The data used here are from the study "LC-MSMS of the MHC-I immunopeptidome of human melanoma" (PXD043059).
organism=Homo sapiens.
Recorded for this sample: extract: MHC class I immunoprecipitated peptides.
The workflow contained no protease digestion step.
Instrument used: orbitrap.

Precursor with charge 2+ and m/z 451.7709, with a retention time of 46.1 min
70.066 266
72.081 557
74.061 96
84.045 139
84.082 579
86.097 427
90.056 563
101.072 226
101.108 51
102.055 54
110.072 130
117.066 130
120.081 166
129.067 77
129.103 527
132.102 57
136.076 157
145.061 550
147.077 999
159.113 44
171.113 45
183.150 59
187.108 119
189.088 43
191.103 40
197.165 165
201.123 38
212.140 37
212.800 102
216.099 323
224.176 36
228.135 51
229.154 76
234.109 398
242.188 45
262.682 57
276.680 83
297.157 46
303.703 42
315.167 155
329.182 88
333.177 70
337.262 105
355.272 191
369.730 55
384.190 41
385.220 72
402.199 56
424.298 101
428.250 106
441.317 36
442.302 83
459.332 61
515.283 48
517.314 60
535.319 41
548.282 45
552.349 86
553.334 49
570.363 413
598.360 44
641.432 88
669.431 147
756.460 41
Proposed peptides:
#1 KLLSQVSGA (near certain)
Error: +4.4 ppm | Intensity explained: 74% | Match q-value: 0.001 | From protein: AT-rich interactive domain-containing protein 5B (ARID5B, Q14865) | Species: Homo sapiens | Observed mass: 901.527 Da | Order not shown by the fragments: K1-L2
Matched peaks: 90.056: y1, 147.077: y2, 234.109: y3, 333.177: y4, 242.188: b2, 355.272: b3, 442.302: b4, 570.363: b5, 669.431: b6, 756.460: b7, 129.067: y2-H2O, 216.099: y3-H2O, 315.167: y4-H2O, 224.176: b2-H2O, 337.262: b3-H2O, 424.298: b4-H2O, 552.349: b5-H2O, 553.334: b5-NH3, 276.680: b5-H2O^2+, 369.730: b7-H2O^2+, 101.108: a1, 641.432: a6, 117.066: int SG-CO, 145.061: int SG, 159.113: int VS-CO, 187.108: int VS, 201.123: int LS, 228.135: int QV, 329.182: int LSQ, 402.199: int SQVS, 428.250: int LSQV, 72.081: imm. V, 84.045: imm. Q-NH3, 84.082: imm. K-NH3, 86.097: imm. L/I, 101.072: imm. Q